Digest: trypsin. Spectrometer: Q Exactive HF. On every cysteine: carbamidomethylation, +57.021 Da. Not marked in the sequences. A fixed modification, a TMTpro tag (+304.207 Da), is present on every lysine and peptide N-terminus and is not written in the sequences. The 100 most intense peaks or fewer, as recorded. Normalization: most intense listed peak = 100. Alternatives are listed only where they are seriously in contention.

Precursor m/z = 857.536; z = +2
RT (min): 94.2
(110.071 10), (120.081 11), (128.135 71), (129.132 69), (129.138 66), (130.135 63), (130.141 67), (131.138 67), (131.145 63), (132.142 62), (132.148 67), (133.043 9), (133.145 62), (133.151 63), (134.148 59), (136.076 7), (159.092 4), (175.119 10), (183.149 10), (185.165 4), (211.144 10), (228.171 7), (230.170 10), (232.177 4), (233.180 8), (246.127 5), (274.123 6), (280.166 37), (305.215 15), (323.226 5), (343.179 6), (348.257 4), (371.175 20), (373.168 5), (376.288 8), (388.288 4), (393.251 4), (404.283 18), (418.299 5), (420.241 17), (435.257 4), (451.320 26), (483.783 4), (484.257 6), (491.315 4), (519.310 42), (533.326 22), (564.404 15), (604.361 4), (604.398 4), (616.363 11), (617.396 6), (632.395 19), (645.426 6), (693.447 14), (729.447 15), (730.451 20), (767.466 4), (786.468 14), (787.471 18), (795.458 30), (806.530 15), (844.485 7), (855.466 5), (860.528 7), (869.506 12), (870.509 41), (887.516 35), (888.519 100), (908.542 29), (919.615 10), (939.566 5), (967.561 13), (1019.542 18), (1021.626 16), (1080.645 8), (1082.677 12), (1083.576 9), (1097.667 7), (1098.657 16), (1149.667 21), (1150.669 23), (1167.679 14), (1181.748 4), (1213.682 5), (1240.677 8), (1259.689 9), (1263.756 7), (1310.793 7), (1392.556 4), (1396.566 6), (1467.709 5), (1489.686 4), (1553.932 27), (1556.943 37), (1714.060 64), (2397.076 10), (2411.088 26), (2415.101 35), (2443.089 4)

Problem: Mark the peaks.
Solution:
128.135,reporter
129.132,reporter
131.138,reporter
132.148,reporter
130.141,reporter
129.138,reporter
1714.060,parent+
130.135,reporter
133.151,reporter
131.145,reporter
133.145,reporter
132.142,reporter
134.148,reporter
795.458,b4+
908.542,b5+
451.320,y1+
1150.669,b7+
533.326,b2+
632.395,b3+
404.283,b1+
1021.626,b6+
564.404,y2+
305.215,intact tag
806.530,y4+
693.447,y3+
1082.677,y6+
919.615,y5+
376.288,a1+
1310.793,y8+
136.076,Y immonium
1263.756,b8+
1181.748,y7+
767.466,a4+
604.398,a3+

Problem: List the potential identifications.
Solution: VEVYLLELK
Match confidence: 0.99

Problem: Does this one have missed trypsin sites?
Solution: Missed sites: 0.

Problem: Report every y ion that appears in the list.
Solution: y1, y2, y3, y4, y5, y6, y7 and y8.